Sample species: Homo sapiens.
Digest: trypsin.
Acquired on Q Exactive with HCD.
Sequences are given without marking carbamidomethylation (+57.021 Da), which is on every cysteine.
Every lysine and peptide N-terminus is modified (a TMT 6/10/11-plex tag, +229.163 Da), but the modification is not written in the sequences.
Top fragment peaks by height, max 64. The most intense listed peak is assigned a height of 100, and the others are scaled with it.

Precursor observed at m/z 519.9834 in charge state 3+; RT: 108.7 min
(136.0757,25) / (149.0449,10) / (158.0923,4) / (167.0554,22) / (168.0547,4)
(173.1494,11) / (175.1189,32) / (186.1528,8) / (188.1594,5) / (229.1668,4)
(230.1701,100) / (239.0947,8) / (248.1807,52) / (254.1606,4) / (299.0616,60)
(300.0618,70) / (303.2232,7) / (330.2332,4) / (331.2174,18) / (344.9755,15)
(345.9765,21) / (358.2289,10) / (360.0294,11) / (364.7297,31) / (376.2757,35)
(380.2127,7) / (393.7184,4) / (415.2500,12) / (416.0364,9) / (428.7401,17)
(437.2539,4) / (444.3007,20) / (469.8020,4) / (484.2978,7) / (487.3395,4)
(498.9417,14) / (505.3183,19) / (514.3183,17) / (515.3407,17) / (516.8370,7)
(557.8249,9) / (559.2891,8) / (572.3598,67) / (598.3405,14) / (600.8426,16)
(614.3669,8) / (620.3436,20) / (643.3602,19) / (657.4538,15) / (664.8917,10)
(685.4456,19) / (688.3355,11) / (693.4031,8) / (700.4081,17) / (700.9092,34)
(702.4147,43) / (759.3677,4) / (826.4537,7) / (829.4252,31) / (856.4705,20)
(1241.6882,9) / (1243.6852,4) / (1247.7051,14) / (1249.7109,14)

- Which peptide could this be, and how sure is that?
  TLAGIPRDEK, 99%

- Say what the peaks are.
  230.1701: tag ion; 303.2232: a(1); 331.2174: b(1); 376.2757: y(1); 380.2127: y(4)-NH3++; 428.7401: y(5)-NH3++; 437.2539: y(5)++; 444.3007: b(2); 469.8020: b(7)++; 487.3395: a(3); 505.3183: y(2); 515.3407: b(3); 557.8249: y(8)++; 572.3598: b(4); 614.3669: y(9)++; 620.3436: y(3); 657.4538: a(5); 685.4456: b(5); 856.4705: y(5)-NH3

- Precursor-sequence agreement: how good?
  The deviation from the calculated m/z of 519.9837 is -0.5 ppm.

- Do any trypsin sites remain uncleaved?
  1, C-terminal to R7.

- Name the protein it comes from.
  Multimerin-1 (MMRN1, Q13201), residues 805 to 814.

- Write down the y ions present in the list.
  y1, y2, y3, y5, y8 and y9.